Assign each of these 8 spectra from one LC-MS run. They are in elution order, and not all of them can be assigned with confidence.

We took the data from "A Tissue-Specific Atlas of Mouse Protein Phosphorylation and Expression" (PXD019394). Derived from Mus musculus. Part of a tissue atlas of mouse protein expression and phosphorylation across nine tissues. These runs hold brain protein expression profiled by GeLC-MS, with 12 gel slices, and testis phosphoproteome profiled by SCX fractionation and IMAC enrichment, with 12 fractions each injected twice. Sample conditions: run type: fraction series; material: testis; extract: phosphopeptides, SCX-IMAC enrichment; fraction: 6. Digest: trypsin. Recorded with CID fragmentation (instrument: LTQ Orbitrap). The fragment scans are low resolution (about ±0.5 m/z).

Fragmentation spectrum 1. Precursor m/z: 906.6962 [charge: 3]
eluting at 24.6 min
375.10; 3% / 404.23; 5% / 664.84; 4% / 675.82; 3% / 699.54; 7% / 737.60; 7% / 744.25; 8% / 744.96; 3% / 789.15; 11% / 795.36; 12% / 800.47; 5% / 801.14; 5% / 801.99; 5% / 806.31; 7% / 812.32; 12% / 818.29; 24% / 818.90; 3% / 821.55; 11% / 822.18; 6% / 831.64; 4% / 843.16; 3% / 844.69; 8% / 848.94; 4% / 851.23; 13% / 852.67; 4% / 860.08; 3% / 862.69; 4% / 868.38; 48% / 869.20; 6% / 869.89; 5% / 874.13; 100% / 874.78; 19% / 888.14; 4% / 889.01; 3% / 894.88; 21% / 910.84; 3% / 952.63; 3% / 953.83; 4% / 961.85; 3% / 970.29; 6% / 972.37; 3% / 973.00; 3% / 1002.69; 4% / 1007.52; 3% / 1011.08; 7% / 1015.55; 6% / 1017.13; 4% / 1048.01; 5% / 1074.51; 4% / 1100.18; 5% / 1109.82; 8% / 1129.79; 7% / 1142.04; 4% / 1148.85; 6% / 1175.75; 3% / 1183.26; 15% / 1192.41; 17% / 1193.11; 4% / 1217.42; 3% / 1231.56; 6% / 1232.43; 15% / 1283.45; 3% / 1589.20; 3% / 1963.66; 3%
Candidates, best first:
1. PAS[Phospho]PGAQSPKDDNEDNSNDGTHPC[Carbamidomethyl]K - 60%
2. PASPGAQS[Phospho]PKDDNEDNSNDGTHPC[Carbamidomethyl]K - 20%
Annotation under the best match:
874.13  p-98^3+
818.29  y23-98^3+
1192.41  y22^2+
1183.26  y22-18^2+
795.36  b15^2+ or y22^3+
1129.79  y10
699.54  y6
1231.56  b12
404.23  y3
801.99  y14^2+
852.67  b16^2+
972.37  y17^2+
961.85  b19-98^2+

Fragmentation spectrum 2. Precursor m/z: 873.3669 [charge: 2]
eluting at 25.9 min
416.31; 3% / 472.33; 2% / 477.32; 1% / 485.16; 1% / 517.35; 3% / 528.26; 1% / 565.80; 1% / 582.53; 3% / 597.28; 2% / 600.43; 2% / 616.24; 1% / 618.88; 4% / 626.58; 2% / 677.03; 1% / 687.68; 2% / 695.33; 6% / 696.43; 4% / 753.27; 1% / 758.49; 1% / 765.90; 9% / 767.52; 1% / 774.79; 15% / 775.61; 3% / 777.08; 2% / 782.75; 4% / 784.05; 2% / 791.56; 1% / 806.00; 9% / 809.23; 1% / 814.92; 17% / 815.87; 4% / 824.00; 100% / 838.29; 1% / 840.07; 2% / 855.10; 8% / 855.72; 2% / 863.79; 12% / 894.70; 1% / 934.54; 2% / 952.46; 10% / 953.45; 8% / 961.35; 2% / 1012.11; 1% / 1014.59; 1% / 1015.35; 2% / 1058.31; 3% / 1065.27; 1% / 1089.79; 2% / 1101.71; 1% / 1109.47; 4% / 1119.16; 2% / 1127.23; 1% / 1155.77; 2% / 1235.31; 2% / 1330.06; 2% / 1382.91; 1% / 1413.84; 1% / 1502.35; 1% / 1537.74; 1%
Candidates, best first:
1. KS[Phospho]QSDS[Phospho]PPASPSPTAK selected as M+1 - 55%
2. KSQS[Phospho]DS[Phospho]PPASPSPTAK selected as M+1 - 35%
Annotation under the best match:
824.00  p-98^2+
863.79  p-18^2+
952.46  y10
855.10  y9
953.45  y10 isotope
695.33  b6-98
696.43  b6-98 isotope
1058.31  b9
416.31  y4
934.54  y10-18
528.26  b5-98

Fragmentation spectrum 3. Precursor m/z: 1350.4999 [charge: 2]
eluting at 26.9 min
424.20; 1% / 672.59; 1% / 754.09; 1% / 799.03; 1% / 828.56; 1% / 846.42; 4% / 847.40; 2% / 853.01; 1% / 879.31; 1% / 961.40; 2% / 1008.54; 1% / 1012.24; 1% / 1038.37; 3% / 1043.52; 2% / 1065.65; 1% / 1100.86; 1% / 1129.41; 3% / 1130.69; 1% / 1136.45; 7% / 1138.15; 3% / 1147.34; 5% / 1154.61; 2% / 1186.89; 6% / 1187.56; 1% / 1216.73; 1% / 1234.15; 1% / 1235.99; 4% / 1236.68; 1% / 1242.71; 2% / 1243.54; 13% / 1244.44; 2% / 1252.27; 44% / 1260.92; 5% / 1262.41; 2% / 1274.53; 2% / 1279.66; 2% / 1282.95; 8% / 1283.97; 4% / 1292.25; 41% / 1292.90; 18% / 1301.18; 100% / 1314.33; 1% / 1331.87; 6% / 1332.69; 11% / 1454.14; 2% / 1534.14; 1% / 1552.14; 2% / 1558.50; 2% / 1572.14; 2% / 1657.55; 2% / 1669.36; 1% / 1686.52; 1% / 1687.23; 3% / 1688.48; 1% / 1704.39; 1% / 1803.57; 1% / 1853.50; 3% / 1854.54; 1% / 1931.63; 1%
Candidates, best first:
1. NNTAADT[Phospho]EDEES[Phospho]DGEDRGGGTSGVR selected as M+1 - 80%
2. NNT[Phospho]AADTEDEES[Phospho]DGEDRGGGTSGVR selected as M+1 - 15%
Annotation under the best match:
1301.18  p-98^2+
1252.27  b11-18
1292.90  y24^2+
1243.54  y24-98^2+
1186.89  y23-98^2+
1147.34  y12
846.42  y9
1235.99  y23^2+
1129.41  y12-18
1853.50  b16
847.40  y9 isotope
1454.14  b13-98
1854.54  b16 isotope

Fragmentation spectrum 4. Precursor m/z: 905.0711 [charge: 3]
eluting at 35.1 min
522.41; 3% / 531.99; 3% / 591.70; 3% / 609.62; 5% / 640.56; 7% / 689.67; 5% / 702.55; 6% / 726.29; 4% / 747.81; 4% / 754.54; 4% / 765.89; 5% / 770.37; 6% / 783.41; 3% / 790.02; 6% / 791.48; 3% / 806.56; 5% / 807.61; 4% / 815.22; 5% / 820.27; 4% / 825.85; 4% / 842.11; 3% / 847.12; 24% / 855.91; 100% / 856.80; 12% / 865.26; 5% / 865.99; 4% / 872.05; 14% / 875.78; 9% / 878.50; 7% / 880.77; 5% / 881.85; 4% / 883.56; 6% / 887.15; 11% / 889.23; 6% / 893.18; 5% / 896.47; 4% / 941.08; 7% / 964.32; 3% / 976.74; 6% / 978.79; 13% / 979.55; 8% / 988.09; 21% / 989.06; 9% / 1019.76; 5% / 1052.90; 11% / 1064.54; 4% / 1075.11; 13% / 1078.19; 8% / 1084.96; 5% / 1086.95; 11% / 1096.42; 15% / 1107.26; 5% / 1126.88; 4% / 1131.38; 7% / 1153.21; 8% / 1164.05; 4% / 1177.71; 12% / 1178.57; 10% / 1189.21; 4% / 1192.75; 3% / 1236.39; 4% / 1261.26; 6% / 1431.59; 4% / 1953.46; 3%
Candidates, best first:
1. SYSALSEPEPQSSASQ[Deamidated]SSGASEADSPR - 65%
2. SYSALSEPEPQ[Deamidated]SSASQSSGASEADSPR - 10%
3. SYSALSEPEPQSSASQSSGASEADSPR selected as M+1 - 10%
Annotation under the best match:
1096.42  y22^2+
1177.71  b24^2+
1052.90  y21^2+
875.78  y18^2+
1153.21  y23^2+
640.56  y13^2+
889.23  y9
1084.96  b22^2+
825.85  b16^2+
522.41  b5
964.32  b9

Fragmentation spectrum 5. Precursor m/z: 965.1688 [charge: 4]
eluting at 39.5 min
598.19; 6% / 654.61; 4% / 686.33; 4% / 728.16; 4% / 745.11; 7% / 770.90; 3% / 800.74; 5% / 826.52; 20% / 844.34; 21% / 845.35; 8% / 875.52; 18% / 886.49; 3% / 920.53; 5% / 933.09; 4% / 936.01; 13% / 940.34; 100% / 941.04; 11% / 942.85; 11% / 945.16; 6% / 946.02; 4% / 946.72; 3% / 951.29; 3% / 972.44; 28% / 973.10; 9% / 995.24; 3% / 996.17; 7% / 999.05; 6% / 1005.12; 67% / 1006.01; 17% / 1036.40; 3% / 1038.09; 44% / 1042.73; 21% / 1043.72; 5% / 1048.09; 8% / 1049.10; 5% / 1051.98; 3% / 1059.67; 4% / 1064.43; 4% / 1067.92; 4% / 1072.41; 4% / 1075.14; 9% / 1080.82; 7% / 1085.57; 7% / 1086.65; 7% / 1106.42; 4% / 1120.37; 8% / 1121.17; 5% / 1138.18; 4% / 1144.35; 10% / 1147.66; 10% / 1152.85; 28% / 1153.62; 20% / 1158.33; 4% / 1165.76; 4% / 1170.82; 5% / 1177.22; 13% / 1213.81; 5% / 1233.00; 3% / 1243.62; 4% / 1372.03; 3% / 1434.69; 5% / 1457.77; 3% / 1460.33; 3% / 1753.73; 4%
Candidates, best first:
1. AGAEASEEVPQTSLSSARPGT[Phospho]PSDHQPQEAT[Phospho]QFER selected as M+2 - 30%
2. AGAEASEEVPQTSLSSARPGTPS[Phospho]DHQPQEAT[Phospho]QFER selected as M+2 - 15%
3. AGAEASEEVPQTSLSSARPGT[Phospho]PS[Phospho]DHQPQEATQFER selected as M+2 - 15%
4. AGAEASEEVPQTSLSSARPGT[Phospho]PS[Phospho]DHQPQEATQ[Deamidated]FER selected as M+1 - 5%
Annotation under the best match:
940.34  p-98^4+
1005.12  b21-98^2+ or y26^3+
1038.09  y27^3+
972.44  y25^3+ or y26-98^3+
1042.73  y17^2+
844.34  b9
826.52  y14-98^2+ or b9-18
875.52  y14^2+
1147.66  y19-18^2+
1075.14  y28-18^3+ or y28-17^3+
845.35  b9 isotope
745.11  b8
598.19  b7-18
886.49  b18^2+

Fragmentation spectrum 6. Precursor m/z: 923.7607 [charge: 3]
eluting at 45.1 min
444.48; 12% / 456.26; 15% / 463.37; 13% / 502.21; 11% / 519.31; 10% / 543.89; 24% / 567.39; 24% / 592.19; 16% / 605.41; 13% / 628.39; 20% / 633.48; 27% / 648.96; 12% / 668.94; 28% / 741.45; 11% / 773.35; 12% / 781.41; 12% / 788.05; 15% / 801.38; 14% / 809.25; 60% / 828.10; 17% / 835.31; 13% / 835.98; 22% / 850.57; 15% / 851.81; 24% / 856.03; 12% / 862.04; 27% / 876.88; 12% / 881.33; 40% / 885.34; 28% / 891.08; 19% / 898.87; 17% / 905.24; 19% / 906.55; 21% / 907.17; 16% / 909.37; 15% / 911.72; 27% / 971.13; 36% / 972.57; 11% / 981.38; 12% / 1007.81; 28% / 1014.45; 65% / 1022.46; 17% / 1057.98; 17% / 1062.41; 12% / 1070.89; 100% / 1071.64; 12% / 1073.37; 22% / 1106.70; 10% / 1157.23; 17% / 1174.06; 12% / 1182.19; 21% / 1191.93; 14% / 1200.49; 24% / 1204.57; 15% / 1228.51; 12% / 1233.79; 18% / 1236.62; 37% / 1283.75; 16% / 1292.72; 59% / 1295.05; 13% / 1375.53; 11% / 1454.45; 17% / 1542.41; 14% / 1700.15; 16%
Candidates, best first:
1. ALLASTAISTAVDNSGSGDKPSSVS[Phospho]HSE selected as M+1 - 25%
2. ALLASTAISTAVDNSGSGDKPS[Phospho]SVSHSE selected as M+1 - 25%
3. ALLASTAISTAVDNSGSGDKPSS[Phospho]VSHSE selected as M+1 - 25%
4. ALLASTAISTAVDNSGSGDKPSSVSHS[Phospho]E selected as M+1 - 20%
Annotation under the best match:
1070.89  y21^2+
1014.45  y20^2+
809.25  b18^2+
1292.72  y26^2+
971.13  y19^2+
885.34  y17^2+
1200.49  y24^2+
628.39  b7
891.08  p-98^3+
1157.23  y23^2+
1022.46  b22^2+
1283.75  y26-18^2+
456.26  b5
909.37  y8
835.31  y16^2+
605.41  y11^2+
648.96  y12^2+
741.45  b8
972.57  a11
1106.70  y22^2+ or b24-18^2+
519.31  y9^2+ or y15^3+

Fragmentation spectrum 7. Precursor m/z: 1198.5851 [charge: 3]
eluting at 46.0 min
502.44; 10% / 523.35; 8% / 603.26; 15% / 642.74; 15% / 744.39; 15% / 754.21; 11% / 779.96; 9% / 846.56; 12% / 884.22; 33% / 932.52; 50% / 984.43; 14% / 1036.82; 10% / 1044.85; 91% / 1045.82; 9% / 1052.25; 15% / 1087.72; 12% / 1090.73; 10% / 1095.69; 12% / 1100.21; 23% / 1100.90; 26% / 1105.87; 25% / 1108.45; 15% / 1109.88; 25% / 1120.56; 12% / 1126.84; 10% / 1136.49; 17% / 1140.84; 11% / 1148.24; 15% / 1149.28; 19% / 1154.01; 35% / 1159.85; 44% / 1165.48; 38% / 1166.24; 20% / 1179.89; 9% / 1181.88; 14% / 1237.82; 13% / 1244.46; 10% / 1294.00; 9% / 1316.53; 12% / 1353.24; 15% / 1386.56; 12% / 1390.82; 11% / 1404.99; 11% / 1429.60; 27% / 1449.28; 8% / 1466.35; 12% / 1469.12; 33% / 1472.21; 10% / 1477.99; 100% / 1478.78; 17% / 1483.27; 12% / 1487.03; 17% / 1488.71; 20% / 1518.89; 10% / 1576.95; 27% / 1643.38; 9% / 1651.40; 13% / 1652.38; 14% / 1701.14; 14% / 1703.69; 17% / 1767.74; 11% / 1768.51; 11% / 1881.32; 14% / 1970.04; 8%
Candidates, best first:
1. T[Phospho]ASTPTPPQTGGSLEPQPN[Deamidated]GESPQVAVIIRPDDR - 60%
2. TAST[Phospho]PTPPQTGGSLEPQPNGESPQVAVIIRPDDR selected as M+1 - 10%
3. TAS[Phospho]TPTPPQTGGSLEPQPNGESPQVAVIIRPDDR selected as M+1 - 5%
Annotation under the best match:
1477.99  y28^2+
1044.85  y19^2+
932.52  y17^2+
1154.01  y10
1469.12  b29^2+
884.22  y16^2+ or y7
1429.60  y27^2+
1109.88  y20^2+
1488.71  b15-17
1108.45  b22^2+ or b23-98^2+
1148.24  b23-18^2+
1052.25  y30^3+
502.44  y4

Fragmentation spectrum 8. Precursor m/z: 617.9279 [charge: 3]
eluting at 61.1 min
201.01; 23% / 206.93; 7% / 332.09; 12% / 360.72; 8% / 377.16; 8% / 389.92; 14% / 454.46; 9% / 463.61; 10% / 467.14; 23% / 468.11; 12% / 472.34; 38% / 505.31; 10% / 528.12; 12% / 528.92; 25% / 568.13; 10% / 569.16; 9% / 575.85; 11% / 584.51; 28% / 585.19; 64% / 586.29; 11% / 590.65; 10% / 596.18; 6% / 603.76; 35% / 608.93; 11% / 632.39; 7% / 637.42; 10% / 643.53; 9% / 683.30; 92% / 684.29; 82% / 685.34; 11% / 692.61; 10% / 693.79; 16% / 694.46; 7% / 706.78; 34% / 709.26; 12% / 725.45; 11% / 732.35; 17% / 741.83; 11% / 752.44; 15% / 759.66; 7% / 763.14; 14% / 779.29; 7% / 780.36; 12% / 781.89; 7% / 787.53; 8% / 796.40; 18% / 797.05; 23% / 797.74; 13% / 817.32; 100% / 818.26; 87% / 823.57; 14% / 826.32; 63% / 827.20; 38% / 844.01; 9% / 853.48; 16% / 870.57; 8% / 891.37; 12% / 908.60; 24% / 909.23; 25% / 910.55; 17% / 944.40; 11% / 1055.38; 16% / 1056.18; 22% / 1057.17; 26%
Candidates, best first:
1. TVMDDFAQ[Deamidated]FLDTC[Carbamidomethyl]C[Carbamidomethyl]K - 70%
2. TVMDDFAQFLDTC[Carbamidomethyl]C[Carbamidomethyl]K selected as M+1 - 10%
Annotation under the best match:
683.30  y5
585.19  b10^2+
826.32  y13^2+
472.34  y7^2+
909.23  b8
528.92  b9^2+
467.14  y3
201.01  b2
1056.18  b9
796.40  y6
853.48  b14^2+
780.36  b7
709.26  b6
332.09  b3
568.13  y4
694.46  y11-18^2+
779.29  y6-17